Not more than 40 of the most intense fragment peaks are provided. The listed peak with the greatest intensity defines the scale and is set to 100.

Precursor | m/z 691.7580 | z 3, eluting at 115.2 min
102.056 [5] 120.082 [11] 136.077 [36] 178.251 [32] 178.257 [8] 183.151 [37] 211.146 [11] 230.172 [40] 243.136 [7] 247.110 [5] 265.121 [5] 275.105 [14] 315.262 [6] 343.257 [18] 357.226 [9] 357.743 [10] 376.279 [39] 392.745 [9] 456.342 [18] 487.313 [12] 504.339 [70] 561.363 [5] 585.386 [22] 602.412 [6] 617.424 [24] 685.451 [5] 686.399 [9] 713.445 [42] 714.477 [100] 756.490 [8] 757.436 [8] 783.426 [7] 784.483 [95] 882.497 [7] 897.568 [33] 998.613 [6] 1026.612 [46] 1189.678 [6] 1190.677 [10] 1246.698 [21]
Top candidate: [+229.1629]-IIEQAIEYGIPIQK[+229.1629], probability 99%
Modifications: a TMT 6/10/11-plex tag on the N-terminus and a TMT 6/10/11-plex tag on K14; Chemical formula: C91[13C]8H163N19[15N]2O26; Explained intensity: 83%; Backbone bonds with an ion: 13 of 13; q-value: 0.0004; Protein match: FlhB domain-containing protein (Dhaf_3034, B8FZZ6); Precursor neutral mass: 2072.252 Da; Order taken from the database: none
Annotation: 102.056 = immonium E, 136.077 = immonium Y, 183.151 = int(IP-28), 211.146 = int(IP), 230.172 = whole tag, 243.136 = int(IE), 315.262 = a1, 343.257 = b1, 357.743 = y4(2+), 376.279 = y1, 456.342 = b2, 487.313 = y2-17, 504.339 = y2, 585.386 = b3, 617.424 = y3, 685.451 = a4, 713.445 = b4, 714.477 = y4, 756.490 = a5, 784.483 = b5, 897.568 = b6, 998.613 = a7, 1026.612 = b7, 1189.678 = b8, 1246.698 = b9

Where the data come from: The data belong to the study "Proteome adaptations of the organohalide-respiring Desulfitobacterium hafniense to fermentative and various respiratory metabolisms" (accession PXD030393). This one is from Desulfitobacterium hafniense DCB-2. Sample conditions: strain: DCB-2; material: cells; extract: OFF-Gel peptide fraction; fraction: 02. Digestion of the proteins employed trypsin. Spectra were acquired by HCD fragmentation; the instrument was Orbitrap Fusion Lumos.